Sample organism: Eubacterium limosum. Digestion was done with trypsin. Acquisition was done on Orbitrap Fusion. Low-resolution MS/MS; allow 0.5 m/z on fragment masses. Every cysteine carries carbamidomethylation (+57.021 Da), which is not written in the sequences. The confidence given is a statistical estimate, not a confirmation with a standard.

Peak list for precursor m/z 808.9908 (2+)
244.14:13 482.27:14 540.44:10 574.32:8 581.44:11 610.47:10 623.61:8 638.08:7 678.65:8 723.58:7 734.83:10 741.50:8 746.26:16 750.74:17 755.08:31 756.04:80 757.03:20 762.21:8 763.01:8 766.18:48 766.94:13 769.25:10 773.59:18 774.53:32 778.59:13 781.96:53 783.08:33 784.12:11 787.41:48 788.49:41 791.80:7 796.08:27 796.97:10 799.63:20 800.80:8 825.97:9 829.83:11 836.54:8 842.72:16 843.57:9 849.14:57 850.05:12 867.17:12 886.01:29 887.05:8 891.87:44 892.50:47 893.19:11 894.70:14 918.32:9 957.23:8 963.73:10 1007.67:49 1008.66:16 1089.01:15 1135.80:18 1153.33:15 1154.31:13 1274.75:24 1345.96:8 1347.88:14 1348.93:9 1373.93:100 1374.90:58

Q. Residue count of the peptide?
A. A total of 15 residues.

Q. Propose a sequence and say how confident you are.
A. IRPDAVEILPGLVPK
Match probability: 0.99

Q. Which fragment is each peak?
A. 244.14 y2, 610.47 y6, 723.58 y7, 836.54 y8, 1135.80 y11, 1347.88 y13, 482.27 b4, 894.70 b8, 1007.67 b9, 581.44 b11++, 1274.75 b12, 638.08 b12++, 1373.93 b13, 1008.66 b9 13C, 1348.93 y13 13C, 1374.90 b13 13C

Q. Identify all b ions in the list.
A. b4, b8, b9, b11, b12 and b13.

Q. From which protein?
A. Antiterminator (B2M23_13995, A0AAC9QVP4), residues 129 to 143 (shared; other genes: 2).

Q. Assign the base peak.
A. The m/z 1373.93 peak is b13, meaning the first 13 residues (IRPDAVEILPGLV), charge 1+.